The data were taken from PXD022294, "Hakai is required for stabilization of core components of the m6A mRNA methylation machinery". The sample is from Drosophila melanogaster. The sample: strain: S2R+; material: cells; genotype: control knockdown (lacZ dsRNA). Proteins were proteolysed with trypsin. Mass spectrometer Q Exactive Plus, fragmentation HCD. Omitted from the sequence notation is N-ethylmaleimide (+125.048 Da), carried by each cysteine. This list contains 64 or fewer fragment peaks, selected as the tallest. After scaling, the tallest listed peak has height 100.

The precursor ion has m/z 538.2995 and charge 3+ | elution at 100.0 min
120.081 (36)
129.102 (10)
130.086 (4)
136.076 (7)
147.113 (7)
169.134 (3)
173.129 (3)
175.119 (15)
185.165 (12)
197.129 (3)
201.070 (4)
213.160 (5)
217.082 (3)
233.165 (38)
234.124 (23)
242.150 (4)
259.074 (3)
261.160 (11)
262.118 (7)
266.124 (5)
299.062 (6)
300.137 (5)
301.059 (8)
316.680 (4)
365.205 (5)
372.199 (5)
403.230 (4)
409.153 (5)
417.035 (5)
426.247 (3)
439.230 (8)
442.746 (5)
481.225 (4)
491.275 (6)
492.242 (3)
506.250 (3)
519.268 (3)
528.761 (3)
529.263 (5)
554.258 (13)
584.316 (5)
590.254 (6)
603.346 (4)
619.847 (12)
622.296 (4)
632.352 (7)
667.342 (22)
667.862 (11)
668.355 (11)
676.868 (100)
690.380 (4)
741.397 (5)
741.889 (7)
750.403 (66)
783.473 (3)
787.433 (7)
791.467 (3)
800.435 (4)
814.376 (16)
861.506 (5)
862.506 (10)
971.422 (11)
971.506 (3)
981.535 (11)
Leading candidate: IFNTRPPPSSIVER (0.99)
PTMs: none | Error: +2.1 ppm | Intensity explained: 61% | Order taken from the database: T4-R5, S10-I11, V12-E13
Labelled peaks: 676.868 [y12^2]; 750.403 [y13^2]; 233.165 [a2]; 120.081 [imm(F)]; 175.119 [y1]; 185.165 [internal IV-CO]; 619.847 [y11^2]; 668.355 [y12-NH3^2]; 981.535 [y9]; 261.160 [b2]; 667.862 [y12-H2O^2]; 632.352 [b5]; 741.889 [y13-NH3^2]; 787.433 [y7]; 491.275 [y9^2]; 365.205 [b6^2]; 442.746 [y8^2]; 741.397 [y13-H2O^2]; 213.160 [internal IV]; 372.199 [internal NTR]; 316.680 [b5^2]; 403.230 [y3]; 690.380 [y6]; 603.346 [y5]; 519.268 [internal FNTR]
Further peaks fit a co-eluting peptide: NFM[+15.9949]IDTYR/2 at m/z 538.25, with 262.118 [b2]; 409.153 [b3]; 439.230 [y3]; 554.258 [y4]; 667.342 [y5]; 814.376 [y6]